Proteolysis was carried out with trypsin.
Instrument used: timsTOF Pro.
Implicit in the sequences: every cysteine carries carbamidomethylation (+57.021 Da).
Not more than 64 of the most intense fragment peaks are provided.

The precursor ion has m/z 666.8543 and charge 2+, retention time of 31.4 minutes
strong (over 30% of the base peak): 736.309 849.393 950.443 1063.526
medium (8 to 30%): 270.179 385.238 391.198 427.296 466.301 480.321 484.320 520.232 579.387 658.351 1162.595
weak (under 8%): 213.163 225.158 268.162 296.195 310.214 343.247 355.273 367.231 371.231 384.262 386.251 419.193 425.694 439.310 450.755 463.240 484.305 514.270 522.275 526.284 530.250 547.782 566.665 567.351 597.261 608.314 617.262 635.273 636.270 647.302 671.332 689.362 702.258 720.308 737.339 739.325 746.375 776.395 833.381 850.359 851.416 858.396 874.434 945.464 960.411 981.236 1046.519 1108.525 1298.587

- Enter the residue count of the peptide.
  Length: 12 residues.

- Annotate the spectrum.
  419.193 (y3), 520.232 (y4), 635.273 (y5), 736.309 (y6), 849.393 (y7), 950.443 (y8), 1063.526 (y9), 1162.595 (y10), 270.179 (b3), 484.320 (b5), 617.262 (y5-H2O), 1046.519 (y9-NH3), 608.314 (y11-H2O++), 466.301 (b5-H2O), 579.387 (b6-H2O), 658.351 (prec-NH3++)

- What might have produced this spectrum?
  VAVLTITDTRDE
Assignment confidence: very strong, 99%

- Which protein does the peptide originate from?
  Molybdenum cofactor biosynthesis protein B (moaB, A0A0H3C3L0), residues 22 to 33.

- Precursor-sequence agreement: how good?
  Since the calculated m/z is 666.8539, the error works out to +0.6 ppm.

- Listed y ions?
  y3, y4, y5, y6, y7, y8, y9 and y10.